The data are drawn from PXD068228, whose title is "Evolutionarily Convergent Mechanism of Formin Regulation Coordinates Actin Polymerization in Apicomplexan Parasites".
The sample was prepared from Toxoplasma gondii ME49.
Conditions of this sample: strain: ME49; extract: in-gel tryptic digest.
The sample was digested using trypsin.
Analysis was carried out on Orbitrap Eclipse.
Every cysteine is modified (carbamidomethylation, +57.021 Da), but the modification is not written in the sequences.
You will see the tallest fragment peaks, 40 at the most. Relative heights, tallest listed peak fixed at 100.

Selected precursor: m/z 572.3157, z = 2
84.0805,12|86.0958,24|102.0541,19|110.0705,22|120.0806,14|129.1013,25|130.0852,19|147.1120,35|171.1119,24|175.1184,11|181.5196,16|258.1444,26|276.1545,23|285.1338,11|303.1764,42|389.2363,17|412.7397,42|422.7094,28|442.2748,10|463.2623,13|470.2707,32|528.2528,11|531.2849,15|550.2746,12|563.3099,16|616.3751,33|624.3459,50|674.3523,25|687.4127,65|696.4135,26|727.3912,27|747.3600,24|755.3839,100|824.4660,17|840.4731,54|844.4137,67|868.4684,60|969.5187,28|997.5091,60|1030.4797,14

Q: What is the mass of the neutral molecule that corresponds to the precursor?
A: Subtract 1.00728 from the m/z and multiply the result by 2: 1142.617 Da.

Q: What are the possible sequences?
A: RALEPGMLEK
Assignment confidence: 99%

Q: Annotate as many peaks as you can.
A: imm(K-NH3) = 84.0805, imm(L/I) = 86.0958, imm(E) = 102.0541, y1-H2O = 129.1013, y1-NH3 = 130.0852, y1 = 147.1120, y2-H2O = 258.1444, y2 = 276.1545, y3 = 389.2363, a4 = 442.2748, b4 = 470.2707, parent-H2O++ = 563.3099, b6 = 624.3459, y6 = 674.3523, a7 = 727.3912, b7 = 755.3839, a8 = 840.4731, b8 = 868.4684, a9 = 969.5187, b9 = 997.5091

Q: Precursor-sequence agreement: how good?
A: Against the calculated m/z of 572.3132, the error is +4.4 ppm.